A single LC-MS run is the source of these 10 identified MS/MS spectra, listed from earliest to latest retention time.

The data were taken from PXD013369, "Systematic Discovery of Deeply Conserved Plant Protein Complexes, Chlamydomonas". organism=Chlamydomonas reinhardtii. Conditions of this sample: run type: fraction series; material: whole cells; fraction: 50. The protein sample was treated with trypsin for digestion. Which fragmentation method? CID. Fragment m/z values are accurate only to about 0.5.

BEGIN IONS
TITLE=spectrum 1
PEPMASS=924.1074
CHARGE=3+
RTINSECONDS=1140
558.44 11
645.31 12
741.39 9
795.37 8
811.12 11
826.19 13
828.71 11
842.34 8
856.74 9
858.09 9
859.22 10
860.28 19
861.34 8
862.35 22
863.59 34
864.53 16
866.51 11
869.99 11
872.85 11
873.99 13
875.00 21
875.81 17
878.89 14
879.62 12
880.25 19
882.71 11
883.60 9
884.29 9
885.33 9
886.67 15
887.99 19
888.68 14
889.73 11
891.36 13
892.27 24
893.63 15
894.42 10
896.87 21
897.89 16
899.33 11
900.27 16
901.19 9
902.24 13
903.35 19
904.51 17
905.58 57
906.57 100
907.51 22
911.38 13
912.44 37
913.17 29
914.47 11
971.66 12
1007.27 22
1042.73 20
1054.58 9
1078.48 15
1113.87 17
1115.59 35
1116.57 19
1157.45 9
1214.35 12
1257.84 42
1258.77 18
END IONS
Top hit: QQSGGSAAAATDRPQASAPSASGAPSGAASR
ID confidence: probable, 90%
Mods: none | Chemical formula: C109H180N40O45 | Bond coverage: 10 of 30 | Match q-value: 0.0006 | Taxon: Chlamydomonas reinhardtii
Peak labels: 1257.84 (y29++), 1115.59 (y13+), 863.59 (y19++), 1007.27 (y22++), 1042.73 (y23++), 1116.57 (y13+ isotope), 860.28 (y10+), 1113.87 (y25++), 1214.35 (y28++), 971.66 (y21++), 645.31 (y7+), 828.71 (b18++), 861.34 (y10+ isotope)

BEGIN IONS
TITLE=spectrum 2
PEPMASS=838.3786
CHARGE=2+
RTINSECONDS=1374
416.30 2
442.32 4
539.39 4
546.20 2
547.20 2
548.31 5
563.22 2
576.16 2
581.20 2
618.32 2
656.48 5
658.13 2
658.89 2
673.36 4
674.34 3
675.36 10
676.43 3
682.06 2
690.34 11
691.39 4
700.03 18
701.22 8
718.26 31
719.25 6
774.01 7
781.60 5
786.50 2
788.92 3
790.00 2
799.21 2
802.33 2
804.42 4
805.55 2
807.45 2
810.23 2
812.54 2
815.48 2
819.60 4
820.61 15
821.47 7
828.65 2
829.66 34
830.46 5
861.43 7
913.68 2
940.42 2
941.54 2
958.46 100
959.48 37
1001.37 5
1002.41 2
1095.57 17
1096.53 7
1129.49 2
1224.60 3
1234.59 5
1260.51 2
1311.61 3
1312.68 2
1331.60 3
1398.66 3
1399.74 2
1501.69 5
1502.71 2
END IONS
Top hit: NYSSEHPGEGAMAAVR
ID confidence: secure, 99%
Mods: none | Chemical formula: C69H106N22O25S | Bond coverage: 14 of 15 | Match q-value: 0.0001 | Taxon: Chlamydomonas reinhardtii
Peak labels: 958.46 (y10+), 959.48 (y10+ isotope), 829.66 (parent-H2O++), 718.26 (b6+), 700.03 (y14++), 1095.57 (y11+), 690.34 (a6+), 675.36 (y7+), 1096.53 (y11+ isotope), 861.43 (y9+), 719.25 (b6+ isotope), 656.48 (y13++), 1501.69 (b15+), 781.60 (y15++), 1001.37 (b9+), 548.31 (y11++), 804.42 (y8+), 1224.60 (y12+), 1398.66 (y14+), 1311.61 (y13+), 676.43 (y7+ isotope), 1331.60 (b13+), 1502.71 (b15+ isotope), 786.50 (y8-H2O+), 563.22 (b5-H2O+), 416.30 (y4+), 805.55 (y8+ isotope), 1399.74 (y14+ isotope), 581.20 (b5+), 940.42 (y10-H2O+), 1260.51 (b12+), 1129.49 (b11+), 1312.68 (y13+ isotope), 1002.41 (b9+ isotope), 618.32 (y6+)

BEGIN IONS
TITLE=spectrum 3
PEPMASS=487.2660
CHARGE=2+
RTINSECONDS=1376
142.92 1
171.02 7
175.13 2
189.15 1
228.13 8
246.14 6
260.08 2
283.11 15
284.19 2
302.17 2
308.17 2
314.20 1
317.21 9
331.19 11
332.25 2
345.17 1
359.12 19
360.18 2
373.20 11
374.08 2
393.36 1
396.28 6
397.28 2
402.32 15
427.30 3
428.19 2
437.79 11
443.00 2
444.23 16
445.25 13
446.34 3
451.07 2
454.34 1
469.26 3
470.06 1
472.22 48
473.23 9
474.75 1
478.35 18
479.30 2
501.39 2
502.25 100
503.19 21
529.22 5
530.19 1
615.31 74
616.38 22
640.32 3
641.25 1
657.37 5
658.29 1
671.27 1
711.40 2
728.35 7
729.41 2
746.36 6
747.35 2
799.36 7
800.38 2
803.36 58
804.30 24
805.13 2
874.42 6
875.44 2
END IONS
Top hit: VAGMLGQAAR
ID confidence: secure, 99%
Mods: none | Chemical formula: C40H72N14O12S | Bond coverage: 9 of 9 | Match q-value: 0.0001 | Taxon: Chlamydomonas reinhardtii
Peak labels: 502.25 (y5+), 615.31 (y6+), 803.36 (y8+), 472.22 (b5+), 804.30 (y8+ isotope), 616.38 (y6+ isotope), 503.19 (y5+ isotope), 359.12 (b4+), 478.35 (parent-H2O++), 444.23 (a5+), 402.32 (y8++), 445.25 (y4+), 331.19 (a4+), 437.79 (y9++), 317.21 (y3+), 473.23 (b5+ isotope), 228.13 (b3+), 728.35 (b8+), 799.36 (b9+), 171.02 (b2+), 746.36 (y7+), 874.42 (y9+), 246.14 (y2+), 529.22 (b6+), 657.37 (b7+), 427.30 (y4-H2O+), 640.32 (b7-NH3+), 446.34 (y4+ isotope), 875.44 (y9+ isotope), 800.38 (b9+ isotope), 175.13 (y1+), 360.18 (b4+ isotope), 747.35 (y7+ isotope), 658.29 (b7+ isotope), 641.25 (b7-NH3+ isotope), 530.19 (b6+ isotope)

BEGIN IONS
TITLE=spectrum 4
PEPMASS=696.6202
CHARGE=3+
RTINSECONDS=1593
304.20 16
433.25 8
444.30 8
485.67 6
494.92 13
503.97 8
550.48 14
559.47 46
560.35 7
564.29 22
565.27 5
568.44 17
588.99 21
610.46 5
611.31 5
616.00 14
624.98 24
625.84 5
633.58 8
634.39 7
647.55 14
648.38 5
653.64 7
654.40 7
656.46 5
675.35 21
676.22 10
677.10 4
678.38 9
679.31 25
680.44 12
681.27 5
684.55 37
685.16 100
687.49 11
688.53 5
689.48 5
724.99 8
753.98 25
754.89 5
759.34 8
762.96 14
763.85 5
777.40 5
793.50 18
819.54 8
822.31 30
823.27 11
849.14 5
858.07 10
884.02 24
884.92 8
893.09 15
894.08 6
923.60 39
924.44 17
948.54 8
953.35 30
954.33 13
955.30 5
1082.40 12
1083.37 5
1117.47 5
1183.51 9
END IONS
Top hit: ELMEHHQTEMEEMEER
ID confidence: secure, 99%
Mods: none | Chemical formula: C83H130N24O33S3 | Bond coverage: 12 of 15 | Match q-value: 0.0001 | Taxon: Chlamydomonas reinhardtii
Peak labels: 559.47 (b9-H2O++), 923.60 (y14++), 822.31 (y6+), 953.35 (y7+), 753.98 (b12-H2O++), 624.98 (b10-H2O++), 884.02 (b14-H2O++), 564.29 (y4+), 675.35 (y5-H2O+), 793.50 (y12++), 568.44 (b9++), 304.20 (y2+), 893.09 (b14++), 616.00 (y14+++), 762.96 (b12++), 954.33 (y7+ isotope), 494.92 (b8-H2O++), 1082.40 (y8+), 823.27 (y6+ isotope), 858.07 (y13++), 1183.51 (y9+), 433.25 (y3+), 948.54 (b15-H2O++), 724.99 (y11++), 759.34 (b6-H2O+), 503.97 (b8++), 565.27 (y4+ isotope), 777.40 (b6+), 1117.47 (b9-H2O+), 1083.37 (y8+ isotope), 656.46 (y10++)

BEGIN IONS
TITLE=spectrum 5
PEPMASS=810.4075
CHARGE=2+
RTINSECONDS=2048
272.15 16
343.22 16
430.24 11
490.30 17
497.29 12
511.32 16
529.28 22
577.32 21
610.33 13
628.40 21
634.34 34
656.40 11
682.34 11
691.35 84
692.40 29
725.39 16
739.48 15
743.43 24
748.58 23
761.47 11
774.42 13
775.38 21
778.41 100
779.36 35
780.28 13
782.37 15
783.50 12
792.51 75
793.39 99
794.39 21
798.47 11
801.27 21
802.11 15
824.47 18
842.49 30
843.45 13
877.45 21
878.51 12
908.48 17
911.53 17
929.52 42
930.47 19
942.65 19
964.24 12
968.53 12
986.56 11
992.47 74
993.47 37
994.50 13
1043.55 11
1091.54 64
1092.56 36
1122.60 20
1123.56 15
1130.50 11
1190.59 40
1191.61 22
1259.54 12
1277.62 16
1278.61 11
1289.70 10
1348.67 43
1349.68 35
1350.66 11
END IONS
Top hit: SGSVVVVDVSGGSM[Oxidation]APR
ID confidence: secure, 99%
Mods: oxidation on M14 | Chemical formula: C66H114N20O25S | Bond coverage: 12 of 16 | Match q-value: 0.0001
Peak labels: 778.41 (y8+), 691.35 (y7+), 992.47 (y10+), 1091.54 (y11+), 1348.67 (b15+), 929.52 (b10+), 1190.59 (y12+), 993.47 (y10+ isotope), 1092.56 (y11+ isotope), 1349.68 (b15+ isotope), 779.36 (y8+ isotope), 634.34 (y6+), 842.49 (b9+), 692.40 (y7+ isotope), 743.43 (b8+), 1191.61 (y12+ isotope), 529.28 (b6+), 877.45 (y9+), 577.32 (y5+), 628.40 (b7+), 930.47 (b10+ isotope), 824.47 (b9-H2O+), 490.30 (y4+), 911.53 (b10-H2O+), 1277.62 (b14+), 511.32 (b6-H2O+), 343.22 (y3+), 725.39 (b8-H2O+), 272.15 (y2+), 843.45 (b9+ isotope), 610.33 (b7-H2O+), 878.51 (y9+ isotope), 968.53 (b11-H2O+), 1259.54 (b14-H2O+), 1043.55 (b12+), 430.24 (b5+), 1130.50 (b13+), 1278.61 (b14+ isotope), 986.56 (b11+), 1289.70 (y13+)

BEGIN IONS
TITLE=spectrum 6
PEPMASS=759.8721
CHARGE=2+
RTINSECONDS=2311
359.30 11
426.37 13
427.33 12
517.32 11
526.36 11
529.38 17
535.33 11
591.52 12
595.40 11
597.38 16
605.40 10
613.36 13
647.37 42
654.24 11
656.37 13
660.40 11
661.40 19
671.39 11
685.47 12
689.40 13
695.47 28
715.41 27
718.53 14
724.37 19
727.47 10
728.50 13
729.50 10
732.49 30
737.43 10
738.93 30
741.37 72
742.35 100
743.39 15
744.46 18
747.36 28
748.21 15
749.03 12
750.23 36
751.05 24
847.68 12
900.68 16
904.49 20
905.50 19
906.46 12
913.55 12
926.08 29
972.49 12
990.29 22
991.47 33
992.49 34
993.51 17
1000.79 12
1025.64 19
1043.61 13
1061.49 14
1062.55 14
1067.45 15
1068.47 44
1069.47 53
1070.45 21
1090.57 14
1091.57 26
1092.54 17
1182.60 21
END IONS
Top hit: DGTTTDDAGGVAVALR
ID confidence: probable, 90%
Mods: none | Chemical formula: C61H103N19O26 | Bond coverage: 6 of 15 | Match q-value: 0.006 | Taxon: Chlamydomonas reinhardtii
Peak labels: 742.35 (y8+), 990.29 (b11+), 529.38 (y5+), 743.39 (y8+ isotope), 1061.49 (b12+), 1043.61 (y11+), 685.47 (y7+), 359.30 (y3+)

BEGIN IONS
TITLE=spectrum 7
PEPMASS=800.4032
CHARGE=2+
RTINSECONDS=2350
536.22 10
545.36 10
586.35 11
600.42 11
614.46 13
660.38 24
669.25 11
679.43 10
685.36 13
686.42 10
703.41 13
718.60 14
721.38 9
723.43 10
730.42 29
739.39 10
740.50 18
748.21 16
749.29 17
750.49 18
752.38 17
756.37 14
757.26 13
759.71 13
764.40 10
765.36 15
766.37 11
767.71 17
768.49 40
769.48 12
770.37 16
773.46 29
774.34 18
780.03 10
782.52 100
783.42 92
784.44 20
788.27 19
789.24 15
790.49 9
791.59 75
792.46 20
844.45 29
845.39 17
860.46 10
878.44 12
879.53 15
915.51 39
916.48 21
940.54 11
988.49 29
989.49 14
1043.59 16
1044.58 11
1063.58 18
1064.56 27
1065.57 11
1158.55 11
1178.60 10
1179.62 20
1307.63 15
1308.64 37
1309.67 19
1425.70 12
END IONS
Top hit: LEADQQAALDEAVAR
ID confidence: secure, 99%
Mods: none | Chemical formula: C66H110N20O26 | Bond coverage: 9 of 14 | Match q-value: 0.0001 | Taxon: Chlamydomonas reinhardtii
Peak labels: 791.59 (parent-H2O++), 915.51 (y9+), 773.46 (y7+), 844.45 (y8+), 660.38 (y6+), 916.48 (y9+ isotope), 774.34 (y7+ isotope), 845.39 (y8+ isotope), 1043.59 (y10+), 756.37 (b7+), 685.36 (b6+), 1425.70 (b14+), 586.35 (y11++), 940.54 (b9+), 1044.58 (y10+ isotope), 545.36 (y5+), 679.43 (y13++), 739.39 (b7-NH3+)

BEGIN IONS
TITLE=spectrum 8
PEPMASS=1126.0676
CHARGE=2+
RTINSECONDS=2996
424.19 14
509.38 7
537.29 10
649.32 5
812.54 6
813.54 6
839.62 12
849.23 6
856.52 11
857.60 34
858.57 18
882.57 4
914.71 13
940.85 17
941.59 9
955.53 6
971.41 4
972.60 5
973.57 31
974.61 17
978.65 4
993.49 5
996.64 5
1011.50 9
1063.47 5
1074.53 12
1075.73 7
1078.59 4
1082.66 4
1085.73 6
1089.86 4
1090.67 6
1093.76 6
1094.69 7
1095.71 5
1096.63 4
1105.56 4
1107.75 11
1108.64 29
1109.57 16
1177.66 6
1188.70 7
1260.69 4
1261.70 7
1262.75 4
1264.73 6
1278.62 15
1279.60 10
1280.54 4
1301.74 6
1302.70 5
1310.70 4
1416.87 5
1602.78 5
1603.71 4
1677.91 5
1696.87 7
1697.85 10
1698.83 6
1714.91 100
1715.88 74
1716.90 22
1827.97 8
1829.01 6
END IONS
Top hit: M[Oxidation]LYIPSNDLNTPGGISSTLNK
ID confidence: probable, 90%
Mods: oxidation on M1 | Chemical formula: C97H159N25O34S | Bond coverage: 8 of 20 | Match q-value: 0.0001 | Taxon: Chlamydomonas reinhardtii
Peak labels: 1714.91 (y17+), 1715.88 (y17+ isotope), 973.57 (y10+), 974.61 (y10+ isotope), 1278.62 (b11+), 424.19 (b3+), 914.71 (y18++), 1074.53 (y11+), 1279.60 (b11+ isotope), 1697.85 (y17-NH3+), 537.29 (b4+), 1827.97 (y18+), 1188.70 (y12+), 1261.70 (b11-NH3+), 509.38 (a4+), 1696.87 (y17-H2O+), 1301.74 (y13+), 1829.01 (y18+ isotope), 955.53 (y10-H2O+), 1177.66 (b10+), 1698.83 (y17-NH3+ isotope), 649.32 (y6+), 1063.47 (b9+), 1302.70 (y13+ isotope), 1416.87 (y14+), 1602.78 (b15+), 1262.75 (b11-NH3+ isotope), 1260.69 (b11-H2O+), 1603.71 (b15+ isotope)

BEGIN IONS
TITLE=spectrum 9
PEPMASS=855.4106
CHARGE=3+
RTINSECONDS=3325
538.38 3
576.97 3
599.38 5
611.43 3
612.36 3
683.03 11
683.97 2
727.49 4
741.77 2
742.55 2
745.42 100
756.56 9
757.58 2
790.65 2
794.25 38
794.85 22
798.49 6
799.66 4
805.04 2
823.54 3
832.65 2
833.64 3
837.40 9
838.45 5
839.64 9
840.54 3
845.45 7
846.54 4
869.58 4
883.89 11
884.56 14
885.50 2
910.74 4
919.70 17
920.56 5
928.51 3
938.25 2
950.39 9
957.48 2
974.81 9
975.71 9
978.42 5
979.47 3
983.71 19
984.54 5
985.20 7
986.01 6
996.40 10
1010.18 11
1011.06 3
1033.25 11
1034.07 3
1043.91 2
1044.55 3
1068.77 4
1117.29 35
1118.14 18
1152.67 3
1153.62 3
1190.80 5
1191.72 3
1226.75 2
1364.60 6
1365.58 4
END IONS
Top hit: IAFPAVQAAPSFPDC[Carbamidomethyl]FPHMFGTR
ID confidence: secure, 99%
Mods: carbamidomethylation on C15 | Chemical formula: C119H170N30O30S2 | Bond coverage: 13 of 22 | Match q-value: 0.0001 | Taxon: Chlamydomonas reinhardtii
Peak labels: 745.42 (y20+++), 794.25 (y21+++), 1117.29 (y20++), 983.71 (y17++), 919.70 (y16++), 683.03 (y11++), 883.89 (y15++), 1033.25 (y18++), 756.56 (y12++), 974.81 (y17-H2O++ or y17-NH3++), 839.64 (y14-H2O++), 845.45 (y7+), 1364.60 (y11+), 798.49 (b8+), 599.38 (b6+), 1190.80 (y21++), 1068.77 (y19++), 869.58 (b9+), 846.54 (y7+ isotope), 727.49 (b7+), 1365.58 (y11+ isotope), 1152.67 (y9+), 1153.62 (y9+ isotope), 611.43 (y5+)

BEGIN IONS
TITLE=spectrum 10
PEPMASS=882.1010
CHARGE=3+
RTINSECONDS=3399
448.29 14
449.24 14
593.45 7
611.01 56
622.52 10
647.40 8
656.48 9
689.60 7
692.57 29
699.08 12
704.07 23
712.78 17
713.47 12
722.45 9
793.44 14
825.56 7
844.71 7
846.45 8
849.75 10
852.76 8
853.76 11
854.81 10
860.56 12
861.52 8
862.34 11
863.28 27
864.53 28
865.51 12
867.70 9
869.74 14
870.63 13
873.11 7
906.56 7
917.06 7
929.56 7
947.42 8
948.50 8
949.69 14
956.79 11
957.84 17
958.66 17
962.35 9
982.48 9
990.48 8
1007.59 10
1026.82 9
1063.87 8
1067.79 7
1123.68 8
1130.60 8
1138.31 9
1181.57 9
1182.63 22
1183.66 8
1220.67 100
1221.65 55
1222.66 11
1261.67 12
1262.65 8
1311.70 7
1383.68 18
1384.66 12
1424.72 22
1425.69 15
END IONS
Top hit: FHDATGITFASLYPGC[Carbamidomethyl]IAETGLFR
ID confidence: probable, 90%
Mods: carbamidomethylation on C16 | Chemical formula: C121H178N30O35S | Bond coverage: 8 of 23 | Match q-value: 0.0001 | Taxon: Chlamydomonas reinhardtii
Peak labels: 1220.67 (y11+), 611.01 (y11++), 1221.65 (y11+ isotope), 692.57 (y12++), 704.07 (b13-H2O++), 1424.72 (b13+), 1383.68 (y12+), 712.78 (b13++), 1425.69 (b13+ isotope), 793.44 (y7+), 1261.67 (b12+), 1384.66 (y12+ isotope), 622.52 (b12-H2O++), 1026.82 (b19++), 722.45 (y6+), 1123.68 (y10+), 990.48 (b9+), 1130.60 (b11-H2O+), 1262.65 (b12+ isotope), 593.45 (y5+), 825.56 (b8-H2O+), 906.56 (y8+)